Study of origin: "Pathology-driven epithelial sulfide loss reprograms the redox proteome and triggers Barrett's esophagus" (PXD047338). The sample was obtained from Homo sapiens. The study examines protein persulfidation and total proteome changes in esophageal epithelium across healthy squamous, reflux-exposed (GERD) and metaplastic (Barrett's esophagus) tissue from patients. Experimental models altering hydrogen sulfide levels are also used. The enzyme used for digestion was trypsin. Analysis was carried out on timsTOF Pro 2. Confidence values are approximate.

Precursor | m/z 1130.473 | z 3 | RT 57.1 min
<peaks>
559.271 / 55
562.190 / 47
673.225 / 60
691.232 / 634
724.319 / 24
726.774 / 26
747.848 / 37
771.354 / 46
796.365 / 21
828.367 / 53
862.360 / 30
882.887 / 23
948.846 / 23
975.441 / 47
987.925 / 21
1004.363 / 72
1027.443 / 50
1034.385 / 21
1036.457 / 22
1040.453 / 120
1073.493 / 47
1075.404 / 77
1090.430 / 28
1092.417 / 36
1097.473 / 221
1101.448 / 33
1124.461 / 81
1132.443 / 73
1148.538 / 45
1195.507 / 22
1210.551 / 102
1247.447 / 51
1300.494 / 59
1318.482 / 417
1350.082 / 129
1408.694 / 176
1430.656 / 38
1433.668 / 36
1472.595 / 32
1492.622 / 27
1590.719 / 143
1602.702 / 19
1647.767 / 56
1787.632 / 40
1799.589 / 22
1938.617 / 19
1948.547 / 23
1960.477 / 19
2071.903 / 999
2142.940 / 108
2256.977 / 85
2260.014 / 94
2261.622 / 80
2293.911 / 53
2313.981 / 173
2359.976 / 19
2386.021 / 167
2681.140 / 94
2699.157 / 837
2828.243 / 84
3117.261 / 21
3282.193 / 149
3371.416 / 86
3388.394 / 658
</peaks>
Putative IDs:
  GGGGDM[Oxidation]AEPSEAGDAPPDDGPPGELGPDGPDGPEEK | good
Explained intensity: 67%; Bonds covered: 15 of 35; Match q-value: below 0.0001; From protein: U1 small nuclear ribonucleoprotein 70 kDa (SNRNP70, P08621); Residues: 311-346; Taxon: Homo sapiens
Interpreted peaks: 559.27 (y5); 562.19 (b7); 673.23 (b8-H2O); 691.23 (b8); 771.35 (y7); 828.37 (y8); 987.93 (y20^2); 1004.36 (b11); 1027.44 (y21-H2O^2); 1036.46 (y21^2); 1040.45 (y10); 1075.40 (b12); 1097.47 (y11); 1124.46 (prec-H2O^3); 1210.55 (y12); 1247.45 (b14); 1300.49 (b15-H2O); 1318.48 (b15); 1350.08 (y28^2); 1590.72 (y16); 1647.77 (y17); 2071.90 (y21); 2142.94 (y22); 2386.02 (y25); 2681.14 (y28-H2O); 2699.16 (y28); 2828.24 (y29)